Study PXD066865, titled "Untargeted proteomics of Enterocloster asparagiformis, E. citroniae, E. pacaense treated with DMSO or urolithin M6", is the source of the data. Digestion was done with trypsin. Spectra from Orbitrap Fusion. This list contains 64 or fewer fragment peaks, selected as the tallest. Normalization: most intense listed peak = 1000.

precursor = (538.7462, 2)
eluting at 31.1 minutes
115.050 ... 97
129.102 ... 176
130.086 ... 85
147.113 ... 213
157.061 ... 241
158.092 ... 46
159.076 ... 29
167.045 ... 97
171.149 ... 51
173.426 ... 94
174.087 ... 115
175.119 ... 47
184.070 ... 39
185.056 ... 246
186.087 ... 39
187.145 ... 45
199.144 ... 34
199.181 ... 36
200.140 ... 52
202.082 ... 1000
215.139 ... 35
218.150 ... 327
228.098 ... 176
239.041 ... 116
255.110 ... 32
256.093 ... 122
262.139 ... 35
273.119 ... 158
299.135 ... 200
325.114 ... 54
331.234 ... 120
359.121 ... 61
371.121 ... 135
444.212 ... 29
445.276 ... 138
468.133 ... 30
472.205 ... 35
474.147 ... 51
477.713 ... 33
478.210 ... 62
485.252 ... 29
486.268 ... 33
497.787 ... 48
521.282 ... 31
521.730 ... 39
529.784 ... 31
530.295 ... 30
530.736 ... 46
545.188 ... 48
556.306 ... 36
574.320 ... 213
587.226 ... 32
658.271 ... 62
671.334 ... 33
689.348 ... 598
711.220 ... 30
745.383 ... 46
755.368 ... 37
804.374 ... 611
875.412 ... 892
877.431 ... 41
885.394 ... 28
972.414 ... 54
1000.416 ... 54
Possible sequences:
* SNADDENIAK: 99%
Modified residues: none | Elemental formula: C42H69N13O20 | Theoretical neutral mass: 1075.4782 Da | Matched intensity: 71% | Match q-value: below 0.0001 | Taxon: [Clostridium] asparagiforme
Annotated peaks:
  202.082 b2
  875.412 y8
  804.374 y7
  689.348 y6
  218.150 y2
  185.056 b2-NH3
  147.113 y1
  574.320 y5
  129.102 y1-H2O
  273.119 b3
  445.276 y4
  371.121 b4-NH3
  256.093 b3-NH3
  331.234 y3
  174.087 a2
  130.086 y1-NH3
  359.121 int DEN
  200.140 y2-H2O
  474.147 int DDEN
  158.092 int NA-CO
  184.070 b2-H2O
  186.087 int NA
  556.306 y5-H2O
  472.205 int DENI
  671.334 y6-H2O
  255.110 b3-H2O